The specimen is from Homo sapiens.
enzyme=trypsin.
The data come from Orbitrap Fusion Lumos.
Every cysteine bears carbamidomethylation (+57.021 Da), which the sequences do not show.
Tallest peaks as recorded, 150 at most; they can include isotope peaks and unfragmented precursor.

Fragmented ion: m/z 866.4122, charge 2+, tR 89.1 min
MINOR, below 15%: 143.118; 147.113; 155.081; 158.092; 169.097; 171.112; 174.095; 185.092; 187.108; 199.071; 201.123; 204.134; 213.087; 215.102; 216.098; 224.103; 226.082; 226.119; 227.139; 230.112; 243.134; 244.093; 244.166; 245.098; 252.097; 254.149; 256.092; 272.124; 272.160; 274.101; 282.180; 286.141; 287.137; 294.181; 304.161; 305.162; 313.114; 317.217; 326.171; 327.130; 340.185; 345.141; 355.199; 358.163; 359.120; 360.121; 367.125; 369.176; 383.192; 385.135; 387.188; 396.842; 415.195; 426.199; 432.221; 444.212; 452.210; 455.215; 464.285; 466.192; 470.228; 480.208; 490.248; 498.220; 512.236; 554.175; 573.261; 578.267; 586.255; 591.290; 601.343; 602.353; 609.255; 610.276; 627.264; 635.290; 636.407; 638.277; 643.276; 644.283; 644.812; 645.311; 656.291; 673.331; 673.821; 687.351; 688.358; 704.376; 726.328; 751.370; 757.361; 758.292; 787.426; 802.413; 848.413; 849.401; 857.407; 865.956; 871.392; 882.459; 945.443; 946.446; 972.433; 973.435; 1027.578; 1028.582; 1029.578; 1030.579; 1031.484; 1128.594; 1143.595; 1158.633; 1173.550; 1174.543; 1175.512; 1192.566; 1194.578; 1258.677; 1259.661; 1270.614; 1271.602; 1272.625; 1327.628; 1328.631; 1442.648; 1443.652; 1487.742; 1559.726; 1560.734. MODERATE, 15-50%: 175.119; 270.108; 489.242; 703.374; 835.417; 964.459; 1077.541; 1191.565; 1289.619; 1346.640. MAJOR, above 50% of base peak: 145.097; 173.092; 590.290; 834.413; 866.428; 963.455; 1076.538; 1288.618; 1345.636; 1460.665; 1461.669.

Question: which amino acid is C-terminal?
Arginine, R.

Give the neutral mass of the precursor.
Multiplying (m/z − 1.00728) by 2 gives a neutral mass of 1730.810 Da.

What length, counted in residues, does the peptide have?
The peptide has 16 residues.

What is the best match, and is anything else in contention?
1. TAVDGPDLEMLTGQER [99%]

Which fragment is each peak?
y1: 175.119
y2: 304.161
y3: 432.221
y4: 489.242
y5: 590.290
y6: 703.374
y7: 834.413
y8: 963.455
y9: 1076.538
y10: 1191.565
y11: 1288.618
y11++: 644.812
y12: 1345.636
y13: 1460.665
y14: 1559.726
b2: 173.092
b3: 272.160
b4: 387.188
b5: 444.212
b7: 656.291
y1-NH3: 158.092
y2-NH3: 287.137
y3-NH3: 415.195
y5-NH3: 573.261
y8-H2O: 945.443
y10-H2O: 1173.550
y10-NH3: 1174.543
y11-H2O: 1270.614
y11-NH3: 1271.602
y12-H2O: 1327.628
y13-H2O: 1442.648
y13-NH3: 1443.652
b2-H2O: 155.081
b3-H2O: 254.149
b4-H2O: 369.176
b5-H2O: 426.199
b7-H2O: 638.277
a2: 145.097
a3: 244.166
prec-H2O++: 857.407
internal AV-CO: 143.118
internal AV: 171.112
internal PD-CO: 185.092
internal VD-CO: 187.108
internal PD: 213.087
internal VD: 215.102
internal LE: 243.134
internal DGP: 270.108
internal VDG: 272.124
internal AVD: 286.141
internal PDL: 326.171
internal DLE: 358.163
internal GPDL: 383.192
internal DGPD: 385.135
internal PDLE: 455.215
internal PDLEM: 586.255
b2 iso1: 174.095
y2 iso1: 305.162
y4 iso1: 490.248
y5 iso1: 591.290
y11++ iso1: 645.311
y6 iso1: 704.376
y7 iso1: 835.417
y8-H2O iso1: 946.446
y8 iso1: 964.459
y9 iso1: 1077.541
y10 iso1: 1192.566
y11 iso1: 1289.619
y12-H2O iso1: 1328.631
y12 iso1: 1346.640
y13 iso1: 1461.669
y14 iso1: 1560.734

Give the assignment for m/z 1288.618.
It is y11 at m/z 1288.618: the last 11 residues (PDLEMLTGQER), charge 1+.